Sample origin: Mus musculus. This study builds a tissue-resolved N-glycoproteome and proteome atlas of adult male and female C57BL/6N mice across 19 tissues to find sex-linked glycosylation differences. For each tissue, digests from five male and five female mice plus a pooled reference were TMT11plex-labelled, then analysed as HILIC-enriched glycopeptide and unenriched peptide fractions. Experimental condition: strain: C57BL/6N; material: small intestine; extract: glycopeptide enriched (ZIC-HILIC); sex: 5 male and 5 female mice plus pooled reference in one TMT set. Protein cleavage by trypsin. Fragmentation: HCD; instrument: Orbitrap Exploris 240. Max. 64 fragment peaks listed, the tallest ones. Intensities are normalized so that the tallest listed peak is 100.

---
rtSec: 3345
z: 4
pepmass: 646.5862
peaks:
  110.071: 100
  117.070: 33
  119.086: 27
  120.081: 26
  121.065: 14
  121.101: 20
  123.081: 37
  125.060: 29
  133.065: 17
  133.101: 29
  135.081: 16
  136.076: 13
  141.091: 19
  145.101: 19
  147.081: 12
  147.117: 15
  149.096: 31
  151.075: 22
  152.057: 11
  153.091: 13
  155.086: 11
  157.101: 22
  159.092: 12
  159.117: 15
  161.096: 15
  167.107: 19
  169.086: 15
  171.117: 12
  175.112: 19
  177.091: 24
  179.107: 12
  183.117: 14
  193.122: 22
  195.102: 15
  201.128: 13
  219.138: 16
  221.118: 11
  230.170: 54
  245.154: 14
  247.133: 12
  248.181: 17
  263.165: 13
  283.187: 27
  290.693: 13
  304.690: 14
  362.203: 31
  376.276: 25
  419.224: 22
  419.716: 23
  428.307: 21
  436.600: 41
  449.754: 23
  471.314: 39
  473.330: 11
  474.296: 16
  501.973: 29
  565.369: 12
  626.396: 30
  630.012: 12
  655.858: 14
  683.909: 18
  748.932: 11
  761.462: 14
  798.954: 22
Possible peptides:
  (tmt)-VVHAFDMEDLGDK(tmt)AVYC(cam)R (60%)
Observed mass: 2582.316 Da
Identified fragments: 110.071 imm(H), 120.081 imm(F), 136.076 imm(Y), 230.170 tag ion, 283.187 b(3)²⁺, 428.307 b(2), 449.754 b(6)²⁺, 565.369 b(3), 655.858 y(9)²⁺